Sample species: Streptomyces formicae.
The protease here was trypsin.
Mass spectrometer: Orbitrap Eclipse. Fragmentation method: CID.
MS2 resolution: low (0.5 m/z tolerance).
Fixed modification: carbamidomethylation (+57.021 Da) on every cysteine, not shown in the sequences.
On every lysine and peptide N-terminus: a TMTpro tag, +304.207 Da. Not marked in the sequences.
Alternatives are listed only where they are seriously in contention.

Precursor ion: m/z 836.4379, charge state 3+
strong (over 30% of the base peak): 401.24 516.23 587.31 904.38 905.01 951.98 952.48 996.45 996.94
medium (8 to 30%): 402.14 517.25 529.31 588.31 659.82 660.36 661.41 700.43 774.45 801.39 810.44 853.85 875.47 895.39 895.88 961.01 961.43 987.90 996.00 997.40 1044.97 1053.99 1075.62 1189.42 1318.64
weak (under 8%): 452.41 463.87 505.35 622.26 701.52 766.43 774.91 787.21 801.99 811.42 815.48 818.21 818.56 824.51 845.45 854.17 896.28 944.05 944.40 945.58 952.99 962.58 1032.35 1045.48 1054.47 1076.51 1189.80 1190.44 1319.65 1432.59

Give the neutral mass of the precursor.
2506.292 Da, obtained as 3 × (m/z − 1.00728).

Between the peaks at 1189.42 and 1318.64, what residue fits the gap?
The spacing of 129.22 matches glutamate (E), whose residue mass is 129.04.

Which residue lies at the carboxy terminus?
R = arginine.

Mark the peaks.
y3 (401.24), y3 13C (402.14), b2 (505.35), y4 (516.23), y4 13C (517.25), y5 (587.31), y5 13C (588.31), y11(2+) or b10(2+) (659.82), b4 (661.41), y6 (700.43), y6 13C (701.52), b5 (774.45), y7 (801.39), b13(2+) (853.85), b6 (875.47), b14-18(2+) (895.39), b14(2+) (904.38), b15-18(2+) (951.98), b15(2+) (961.43), b7 (962.58), b16(2+) (996.45), b17-18(2+) (1044.97), b17(2+) (1053.99), b8 (1075.62), b8 13C (1076.51), y10 (1189.42), b9 (1189.80), y11 (1318.64), y11 13C (1319.65), y12 (1432.59)

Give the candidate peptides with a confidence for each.
SLGVLTSLNECDLTLADPER
Reliability: 99%

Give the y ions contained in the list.
y3, y4, y5, y6, y7, y10, y11 and y12.